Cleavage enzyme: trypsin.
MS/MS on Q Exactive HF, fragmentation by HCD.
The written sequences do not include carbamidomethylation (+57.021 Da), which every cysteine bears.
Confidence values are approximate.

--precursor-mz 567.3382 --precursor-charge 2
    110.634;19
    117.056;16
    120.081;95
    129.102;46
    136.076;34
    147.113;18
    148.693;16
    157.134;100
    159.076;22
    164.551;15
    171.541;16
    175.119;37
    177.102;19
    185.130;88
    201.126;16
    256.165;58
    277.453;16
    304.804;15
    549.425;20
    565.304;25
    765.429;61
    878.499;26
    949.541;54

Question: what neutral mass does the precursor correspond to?
1132.662 Da, from (m/z − 1.00728) × 2.

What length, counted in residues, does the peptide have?
Number of residues: 11.

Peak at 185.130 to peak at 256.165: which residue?
For a gap of 71.035, the match is alanine (A), with residue mass 71.037.

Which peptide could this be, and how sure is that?
#1 AIALSLFSGVR - near certain

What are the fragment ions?
- 120.081: F immonium
- 157.134: a2
- 175.119: y1
- 185.130: b2
- 256.165: b3
- 565.304: y5
- 765.429: y7
- 878.499: y8
- 949.541: y9

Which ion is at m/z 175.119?
It is y1 at m/z 175.119: the last residue (R), charge 1+.